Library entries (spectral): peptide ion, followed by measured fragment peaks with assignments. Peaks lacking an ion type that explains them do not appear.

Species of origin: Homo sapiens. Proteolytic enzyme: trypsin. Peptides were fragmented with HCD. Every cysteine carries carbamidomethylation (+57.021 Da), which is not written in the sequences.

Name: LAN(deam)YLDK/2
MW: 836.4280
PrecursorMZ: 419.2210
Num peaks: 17
129.102 26 y1-H2O
130.086 14 y1-NH3
136.076 17 imm Y
147.113 22 y1
157.133 100 a2
185.128 37 b2
244.129 3 y2-H2O
262.139 38 y2
300.155 3 b3
350.135 2 int. AN(deam)Y
358.197 3 y3-NH3
375.224 14 y3
392.182 3 int. N(deam)YL
538.287 10 y4
635.301 35 y5-H2O
653.313 30 y5
724.351 45 y6
Certainty: 0.99

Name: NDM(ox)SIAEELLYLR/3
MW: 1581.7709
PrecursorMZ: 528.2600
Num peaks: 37
102.056 51 imm E
112.087 8 imm R-NH3
136.076 60 imm Y
158.093 14 y1-NH3
173.092 3 int. AE-CO
173.129 4 int. SI-CO
175.119 69 y1
183.114 4 int. SI-H2O
199.181 10 int. LL-CO
201.088 12 int. AE
201.124 5 int. SI
215.140 11 int. EL-CO
227.176 12 int. LL
230.078 3 b2
243.133 3 int. EL
249.160 27 int. LY-CO
263.070 3 int. DM(ox)
271.177 23 y2-NH3
277.156 15 int. LY
288.203 35 y2
348.160 3 int. M(ox)SI
360.087 4 b3-NH3
377.112 18 b3
434.241 11 y3-NH3
446.134 24 b4-H2O
451.268 94 y3
464.145 10 b4
547.322 4 y4-NH3
549.237 4 a5
559.219 16 b5-H2O
560.210 3 b5-NH3
564.352 100 y4
577.223 8 b5
630.256 8 b6-H2O
677.434 43 y5
806.481 17 y6
935.526 3 y7
Certainty: 0.90

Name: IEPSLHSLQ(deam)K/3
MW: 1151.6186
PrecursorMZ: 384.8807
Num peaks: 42
110.072 18 imm H
129.103 26 y1-H2O
130.087 25 y1-NH3
147.113 26 y1
157.098 19 int. PS-CO
167.082 13 int. PS-H2O
173.129 12 int. SL-CO
185.093 18 int. PS
201.124 6 int. SL
207.088 2 int. HS-H2O
215.140 100 a2
223.156 3 int. LH-CO
225.099 11 int. HS
243.134 29 b2
251.150 5 int. LH
258.146 18 y2-H2O
276.156 8 y2
307.170 8 y5(2+)
320.172 8 int. SLH-H2O
338.183 12 int. SLH
363.713 4 y6(2+)
382.702 1 b7(2+)
389.239 9 y3
398.223 3 y7-H2O(2+)
425.216 5 int. SLHS
446.749 5 y8-H2O(2+)
455.754 26 y8(2+)
458.263 1 y4-H2O
467.226 13 int. HSLQ(deam)
476.273 31 y4
511.270 8 y9-H2O(2+)
522.269 5 int. PSLHS
595.320 9 y5-H2O
613.332 29 y5
635.353 1 int. PSLHSL
708.404 2 y6-H2O
726.415 19 y6
736.403 1 a7
746.383 7 b7-H2O
764.392 5 b7
795.435 5 y7-H2O
813.449 31 y7
Certainty: 0.99